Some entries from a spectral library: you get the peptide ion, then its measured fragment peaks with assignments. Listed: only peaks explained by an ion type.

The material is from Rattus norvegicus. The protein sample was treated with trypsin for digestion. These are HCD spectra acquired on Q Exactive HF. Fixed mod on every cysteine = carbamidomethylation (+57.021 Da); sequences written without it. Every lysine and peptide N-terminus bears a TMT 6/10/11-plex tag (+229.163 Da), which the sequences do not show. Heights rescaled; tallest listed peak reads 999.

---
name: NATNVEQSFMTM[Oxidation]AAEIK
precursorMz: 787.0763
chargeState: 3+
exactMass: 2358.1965
x: [101.072,102.056,104.053,120.081,191.085,219.080,230.171,231.081,233.096,240.099,249.091,258.109,320.128,344.215,376.276,391.167,415.250,489.361,516.299,600.393,618.404,630.342,689.441,701.421,729.411,760.480,765.743,843.515,858.454,907.517,944.564,986.513,1008.561,1055.536,1073.545,1139.606,1202.598,1220.616,1351.651]
I: [67,78,62,468,42,79,220,43,42,63,107,48,104,40,999,39,57,578,98,77,540,327,672,65,465,474,45,124,468,97,174,262,133,224,276,53,111,186,142]
ion: ["imm(Q)","imm(E)","imm(M)","imm(F)","int M[Oxidation]A-CO","int M[Oxidation]A","cleaved tag","int TM[Oxidation]-H2O","int MT","int EQ-H2O","int TM[Oxidation]","int EQ","int TM[Oxidation]A","b1","y1","int TM[Oxidation]AA","b2","y2","b3","y3-H2O","y3","b4","y4","a5","b5","y5","precursor-CH4SO^3","y6-CH4SO","b6","y6","y7-CH4SO","b7","y7","b8-H2O","b8","y8","b9-H2O","b9","b10"]
Match confidence: almost certain, 99%

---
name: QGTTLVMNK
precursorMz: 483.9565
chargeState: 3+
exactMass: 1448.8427
x: [101.071,104.053,230.171,311.179,358.226,376.277,417.252,473.293,490.320,516.295,599.334,604.326,617.347,621.359,702.434,712.408,720.434,730.432,829.498]
I: [56,481,689,57,78,715,103,118,999,134,351,91,932,777,167,112,174,847,243]
ion: ["imm(Q)","imm(M)","cleaved tag","y3^2","b1","y1","y5^2","y2-NH3","y2","b3","b4-H2O","y3-NH3","b4","y3","a5","b5-H2O","y4","b5","b6"]
Match confidence: almost certain, 99%

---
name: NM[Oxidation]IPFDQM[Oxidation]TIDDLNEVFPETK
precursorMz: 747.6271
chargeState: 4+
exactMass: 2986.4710
x: [101.072,102.055,120.081,230.171,343.208,352.213,376.276,425.749,477.324,491.248,604.333,606.367,703.418,848.454,850.489,963.480,1091.544]
I: [93,114,470,247,110,514,481,141,530,140,702,235,999,130,301,144,89]
ion: ["imm(Q)","imm(E)","imm(F)","cleaved tag","y4-H2O^2","y4^2","y1","y5^2","y2","b2","b3","y3","y4","b5","y5","b6","b7"]
Match confidence: almost certain, 99%

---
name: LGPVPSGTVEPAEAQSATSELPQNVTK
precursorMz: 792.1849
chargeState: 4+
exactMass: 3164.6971
x: [102.055,169.097,226.119,230.170,298.140,340.162,343.160,343.256,369.176,376.276,400.278,439.232,449.766,458.278,477.324,497.237,568.403,571.274,576.394,596.397,690.437,780.486,818.493,837.500,898.531,915.547,920.545,938.556,1000.538,1028.635,1037.624,1148.651,1166.663,1244.712,1345.765]
I: [60,113,198,160,247,165,80,73,137,261,50,87,111,447,755,169,142,212,189,999,310,62,69,83,72,970,211,222,53,85,199,59,588,59,58]
ion: ["imm(E)","int PA","int PQ","cleaved tag","int EPA","int PQN","int PSGT","b1","int PAEA","y1","b2","int PQNV","y6-NH3^2","y6^2","y2","int PAEAQ","a4","int PSGTVE","y3","b4","y4","b6","y5","b7","y6-NH3","y6","b8-H2O","b8","y17^2","y7","b9","b10-H2O","b10","y9","y10"]
Match confidence: almost certain, 99%

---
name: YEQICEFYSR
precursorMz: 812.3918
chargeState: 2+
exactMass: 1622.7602
x: [101.072,112.087,120.081,136.076,158.093,175.119,230.171,245.124,365.240,393.233,408.188,522.277,572.288,650.338,745.419,763.425,803.874,1052.493,1102.512,1199.562,1231.547]
I: [102,112,235,291,83,424,999,117,93,179,81,191,197,206,75,143,160,217,128,170,127]
ion: ["imm(Q)","imm(R-NH3)","imm(F)","imm(Y)","y1-NH3","y1","cleaved tag","y2-NH3","a1","b1","y3-NH3","b2","y4","b3","b4-H2O","b4","precursor-NH3^2","b6","y8","b7","y9"]
Match confidence: almost certain, 99%

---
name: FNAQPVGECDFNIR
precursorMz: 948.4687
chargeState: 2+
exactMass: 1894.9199
x: [175.120,230.171,271.177,349.244,377.239,385.221,491.283,534.326,549.315,562.321,662.385,690.379,824.376,886.496,939.961,1010.436,1072.570,1206.558,1317.599,1334.616,1347.621,1405.653,1519.700]
I: [349,533,53,101,283,53,245,131,630,347,258,999,130,220,431,174,88,862,58,100,204,117,155]
ion: ["y1","cleaved tag","y2-NH3","a1","b1","y3-NH3","b2","a3","y4","b3","a4","b4","y6","b6","precursor-NH3^2","y8","b8","y10","y11-NH3","y11","b10","y12","y13"]
Match confidence: almost certain, 99%